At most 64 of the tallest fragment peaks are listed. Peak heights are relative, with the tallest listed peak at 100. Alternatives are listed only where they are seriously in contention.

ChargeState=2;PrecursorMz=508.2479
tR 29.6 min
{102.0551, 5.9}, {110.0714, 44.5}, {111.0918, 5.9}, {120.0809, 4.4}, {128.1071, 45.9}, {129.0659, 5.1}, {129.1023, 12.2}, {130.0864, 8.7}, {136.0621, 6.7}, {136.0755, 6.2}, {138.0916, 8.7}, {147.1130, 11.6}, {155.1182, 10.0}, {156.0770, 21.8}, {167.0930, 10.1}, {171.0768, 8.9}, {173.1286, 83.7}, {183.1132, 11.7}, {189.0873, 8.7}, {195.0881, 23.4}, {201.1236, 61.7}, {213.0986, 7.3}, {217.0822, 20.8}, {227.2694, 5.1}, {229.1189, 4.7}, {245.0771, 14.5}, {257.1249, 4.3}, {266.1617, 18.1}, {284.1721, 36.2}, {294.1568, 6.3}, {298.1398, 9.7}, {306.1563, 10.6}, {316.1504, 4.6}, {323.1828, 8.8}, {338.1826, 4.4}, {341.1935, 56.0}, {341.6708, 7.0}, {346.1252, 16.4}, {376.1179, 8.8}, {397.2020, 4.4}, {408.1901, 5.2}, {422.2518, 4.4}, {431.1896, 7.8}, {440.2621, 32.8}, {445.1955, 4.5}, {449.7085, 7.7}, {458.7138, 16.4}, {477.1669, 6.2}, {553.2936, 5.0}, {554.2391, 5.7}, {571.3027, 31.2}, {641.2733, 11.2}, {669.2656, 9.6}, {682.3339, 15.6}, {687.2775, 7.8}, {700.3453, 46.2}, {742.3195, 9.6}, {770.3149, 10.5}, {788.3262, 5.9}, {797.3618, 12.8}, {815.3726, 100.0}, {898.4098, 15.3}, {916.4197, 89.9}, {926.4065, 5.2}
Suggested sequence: VTDEMVGHK (99%)
PTMs: none | Molecular formula: C42H70N12O15S | Mass error: +0.8 ppm | Intensity explained: 78% | Bond coverage: 8 of 8 | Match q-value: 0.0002 | Neutral mass: 1014.481 Da | Peptide ends: one end was not made by the enzyme
Fragment ions: 815.3726 y7+, 916.4197 y8+, 173.1286 a2+, 201.1236 b2+, 341.1935 y3+, 700.3453 y6+, 110.0714 immonium H, 284.1721 y2+, 440.2621 y4+, 571.3027 y5+, 195.0881 int. GH, 217.0822 int. TD, 266.1617 y2-H2O+, 346.1252 int. TDE, 458.7138 y8++, 682.3339 y6-H2O+, 898.4098 y8-H2O+, 245.0771 int. DE, 797.3618 y7-H2O+, 129.1023 y1-H2O+, 183.1132 b2-H2O+, 147.1130 y1+, 167.0930 int. GH-CO, 298.1398 b3-H2O+, 323.1828 y3-H2O+, 376.1179 int. DEM, 189.0873 int. TD-CO, 130.0864 y1-NH3+, 449.7085 y8-H2O++, 341.6708 y6-H2O++, 294.1568 int. VGH, 477.1669 int. TDEM, 102.0551 immonium E, 408.1901 y7++, 316.1504 b3+, 445.1955 b4+, 422.2518 y4-H2O+

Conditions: Enzymatic digestion was performed using trypsin. Spectra were acquired by HCD fragmentation.